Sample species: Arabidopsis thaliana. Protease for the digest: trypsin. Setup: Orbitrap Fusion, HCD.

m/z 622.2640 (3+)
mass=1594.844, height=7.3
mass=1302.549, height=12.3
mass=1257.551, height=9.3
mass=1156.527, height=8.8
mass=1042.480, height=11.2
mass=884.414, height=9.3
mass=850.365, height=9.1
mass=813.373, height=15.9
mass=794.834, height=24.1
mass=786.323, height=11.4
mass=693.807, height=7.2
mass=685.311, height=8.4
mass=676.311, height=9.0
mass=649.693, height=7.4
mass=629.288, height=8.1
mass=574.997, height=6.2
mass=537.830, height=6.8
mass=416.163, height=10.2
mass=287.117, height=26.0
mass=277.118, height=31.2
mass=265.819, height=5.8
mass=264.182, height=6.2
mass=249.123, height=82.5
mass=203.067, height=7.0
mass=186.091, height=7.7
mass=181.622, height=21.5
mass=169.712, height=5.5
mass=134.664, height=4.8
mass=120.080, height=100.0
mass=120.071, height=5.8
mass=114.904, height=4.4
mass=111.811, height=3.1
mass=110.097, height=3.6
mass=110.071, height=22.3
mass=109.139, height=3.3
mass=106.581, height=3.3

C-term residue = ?
Methionine (M)

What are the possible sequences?
#1 FESDETNGTAHFLEHM [99%]

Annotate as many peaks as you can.
120.080 imm F
249.123 a2
277.118 b2
287.117 y2
794.834 y14++
110.071 imm H
813.373 y6
786.323 y14-NH3++
1042.480 y9
416.163 y3
884.414 y7
1257.551 y11
850.365 y15-H2O++
676.311 y5
1156.527 y10
629.288 y11++
693.807 y12++
203.067 SD internal

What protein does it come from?
Probable mitochondrial-processing peptidase subunit beta, mitochondrial (MPPbeta, Q42290), residues 131 to 146; number of other genes with the same peptide: 1.

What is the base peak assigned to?
The ion imm F accounts for m/z 120.080: the immonium ion of phenylalanine.